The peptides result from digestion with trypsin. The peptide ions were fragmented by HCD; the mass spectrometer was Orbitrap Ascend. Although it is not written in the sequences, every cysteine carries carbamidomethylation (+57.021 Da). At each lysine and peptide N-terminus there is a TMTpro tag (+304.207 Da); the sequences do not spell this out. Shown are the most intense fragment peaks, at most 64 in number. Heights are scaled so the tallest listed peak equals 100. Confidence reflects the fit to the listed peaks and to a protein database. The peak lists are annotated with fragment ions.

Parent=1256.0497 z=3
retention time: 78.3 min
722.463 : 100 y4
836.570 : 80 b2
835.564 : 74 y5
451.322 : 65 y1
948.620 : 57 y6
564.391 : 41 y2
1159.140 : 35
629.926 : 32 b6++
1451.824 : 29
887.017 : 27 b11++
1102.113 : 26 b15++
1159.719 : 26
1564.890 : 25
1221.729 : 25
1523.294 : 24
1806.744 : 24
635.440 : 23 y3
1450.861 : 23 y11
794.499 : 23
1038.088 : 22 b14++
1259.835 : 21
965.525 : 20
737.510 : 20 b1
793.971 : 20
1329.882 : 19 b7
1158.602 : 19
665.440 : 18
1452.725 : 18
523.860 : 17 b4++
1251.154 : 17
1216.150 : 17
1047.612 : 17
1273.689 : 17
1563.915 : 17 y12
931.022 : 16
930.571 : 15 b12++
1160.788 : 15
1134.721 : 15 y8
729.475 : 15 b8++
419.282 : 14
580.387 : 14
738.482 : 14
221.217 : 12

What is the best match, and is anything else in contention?
KVPILVAQEGESSQQLNDSSVIISALK (confidence 0.99)

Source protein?
Prostaglandin E synthase 2 (PTGES2, Q9H7Z7, Homo sapiens), residues 147 to 173.

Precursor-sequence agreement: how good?
That is an error of -11.6 ppm, since the calculated m/z is 1256.0643.

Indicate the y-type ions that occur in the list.
y1, y2, y3, y4, y5, y6, y8, y11 and y12.

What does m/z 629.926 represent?
The annotation at m/z 629.926 is b6++, which stands for the first 6 residues (KVPILV), charge 2+.